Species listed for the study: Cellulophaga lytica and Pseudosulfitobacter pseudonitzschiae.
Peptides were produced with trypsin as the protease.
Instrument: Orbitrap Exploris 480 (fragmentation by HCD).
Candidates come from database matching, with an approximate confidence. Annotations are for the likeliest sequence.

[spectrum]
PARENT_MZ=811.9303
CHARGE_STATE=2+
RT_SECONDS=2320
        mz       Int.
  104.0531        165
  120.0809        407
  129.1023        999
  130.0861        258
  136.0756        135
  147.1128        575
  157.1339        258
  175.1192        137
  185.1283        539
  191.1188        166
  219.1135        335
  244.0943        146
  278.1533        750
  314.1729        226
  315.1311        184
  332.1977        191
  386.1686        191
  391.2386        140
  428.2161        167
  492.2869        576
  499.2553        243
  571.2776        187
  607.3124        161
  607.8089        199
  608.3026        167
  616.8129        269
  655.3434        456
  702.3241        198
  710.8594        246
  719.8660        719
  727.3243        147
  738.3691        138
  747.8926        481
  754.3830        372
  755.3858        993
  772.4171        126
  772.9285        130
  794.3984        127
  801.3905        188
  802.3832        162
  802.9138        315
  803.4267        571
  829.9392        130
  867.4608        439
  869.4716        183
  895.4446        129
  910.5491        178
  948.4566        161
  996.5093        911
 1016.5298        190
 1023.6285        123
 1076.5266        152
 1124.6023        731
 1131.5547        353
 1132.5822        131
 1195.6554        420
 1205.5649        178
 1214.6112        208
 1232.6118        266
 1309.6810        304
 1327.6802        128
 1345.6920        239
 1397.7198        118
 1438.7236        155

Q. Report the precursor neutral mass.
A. Neutral mass = 2 × (m/z − 1.00728) = 1621.846 Da.

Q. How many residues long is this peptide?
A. It contains 14 residues.

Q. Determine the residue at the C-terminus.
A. Lysine, K.

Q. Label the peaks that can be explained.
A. y1 +K 147.1128, y2 +M 278.1533, y3 +L 391.2386, y4 +T 492.2869, y5 +D 607.3124, y6 +F 754.3830, y7 +L 867.4608, y8 +E 996.5093, y9 +K 1124.6023, y10 +A 1195.6554, y11 +N 1309.6810, y11(2+) 655.3434, y12 +E 1438.7236, y12(2+) 719.8660, y13(2+) +A 755.3858, b2 +IA 185.1283, b3 +E 314.1729, b4 +N 428.2161, b5 +A 499.2553, b8 +KEL 869.4716, b9 +F 1016.5298, b10 +D 1131.5547, b11 +T 1232.6118, b11(2+) 616.8129, b12 +L 1345.6920, y1-H2O 129.1023, y1-NH3 130.0861, y12-H2O(2+) 710.8594, b7-H2O 738.3691, b11-H2O 1214.6112, b11-H2O(2+) 607.8089, b11-NH3(2+) 608.3026, b12-H2O 1327.6802, a2 157.1339, prec-H2O(2+) 802.9138, internal EN 244.0943, internal AEN 315.1311, internal AENA 386.1686, imm. M 104.0531, imm. F 120.0809

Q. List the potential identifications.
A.
1. IAENAKELFDTLMK (very high, 99%)

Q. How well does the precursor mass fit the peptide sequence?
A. With a calculated m/z of 811.9265, the error comes to +4.6 ppm.

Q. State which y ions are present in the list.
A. y1, y2, y3, y4, y5, y6, y7, y8, y9, y10, y11, y12 and y13.

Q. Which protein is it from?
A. Large ribosomal subunit protein uL1 (rplA, F0RA33, Cellulophaga lytica), residues 185 to 198.